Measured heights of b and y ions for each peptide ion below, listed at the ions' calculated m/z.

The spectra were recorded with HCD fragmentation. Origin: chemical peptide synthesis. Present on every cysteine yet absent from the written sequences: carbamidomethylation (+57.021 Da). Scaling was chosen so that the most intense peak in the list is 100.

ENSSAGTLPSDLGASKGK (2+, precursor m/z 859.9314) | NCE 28
147.113 1 y1+
204.134 6 y2+
244.093 4 b2+
331.125 4 b3+
332.229 3 y3+
418.157 2 b4+
419.261 6 y4+
480.261 2 y10++
489.194 4 b5+
490.298 2 y5+
536.803 1 y11++
546.215 2 b6+
547.320 9 y6+
615.838 3 y13++
647.263 4 b7+
651.357 2 y14++
660.404 15 y7+
694.873 5 y15++
738.389 10 y16++
760.347 8 b8+
775.431 2 y8+
786.879 1 b17++
795.410 4 y17++
862.463 4 y9+
959.516 100 y10+
1059.459 2 b11+
1072.600 21 y11+
1172.543 1 b12+
1173.647 8 y12+
1230.669 26 y13+
1300.602 1 b14+
1301.706 9 y14+
1388.738 3 y15+
1475.770 2 y16+
1515.729 1 b16+

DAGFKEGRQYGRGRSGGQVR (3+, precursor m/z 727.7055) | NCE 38
175.119 100 y1+
187.071 24 b2+
244.093 38 b3+
274.187 7 y2+
380.215 4 y7++
391.161 4 b4+
408.725 12 y8++
459.267 4 y4+
486.776 5 y9++
515.287 7 y10++
516.289 12 y5+
596.818 3 y11++
603.321 29 y6+
648.299 13 b6+
660.848 8 y12++
767.409 12 y14++
789.898 7 b14++
816.443 9 y8+
861.421 5 b8+
890.435 7 b17++
954.465 6 b18++
1003.999 10 b19++

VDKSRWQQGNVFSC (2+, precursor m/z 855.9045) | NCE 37
179.048 100 y1+
215.103 6 b2+
266.081 88 y2+
343.198 2 b3+
413.149 13 y3+
430.230 3 b4+
514.767 6 b8++
543.278 7 b9++
586.331 17 b5+
600.299 44 b10++
649.834 9 b11++
772.410 8 b6+
900.469 19 b7+
1028.527 10 b8+
1085.549 10 b9+
1199.592 31 b10+
1281.579 4 y10+
1298.660 8 b11+
1368.611 3 y11+
1445.728 3 b12+

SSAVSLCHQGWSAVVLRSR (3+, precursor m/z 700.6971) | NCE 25
175.071 8 b2+
246.108 25 b3+
345.177 13 b4+
432.209 4 b5+
545.293 3 b6+
565.825 11 y10++
629.854 9 y11++
698.384 22 y12++
778.399 55 y13++
834.941 34 y14++
841.920 8 b16++
878.457 100 y15++
927.991 18 y16++
963.510 13 y17++

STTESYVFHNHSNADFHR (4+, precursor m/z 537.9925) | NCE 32
175.119 39 y1+
189.087 56 b2+
230.127 21 y3++
287.640 3 y4++
312.178 16 y2+
323.159 4 y5++
412.187 3 y10+++
423.696 8 y7++
435.195 4 b11+++
459.246 59 y3+
461.210 14 y11+++
492.226 11 y8++
494.232 11 y12+++
526.738 2 b9++
548.587 7 y13+++
549.247 32 y9++
574.273 29 y4+
577.598 25 y14+++
617.777 62 y10++
620.612 7 y15+++
645.310 24 y5+
652.289 2 b11++
654.294 13 y16+++
691.311 98 y11++
740.845 56 y12++
759.353 30 y6+
822.377 29 y13++
846.385 30 y7+
865.893 100 y14++
930.414 14 y15++
983.444 22 y8+
1097.487 18 y9+
1234.546 4 y10+
1381.615 2 y11+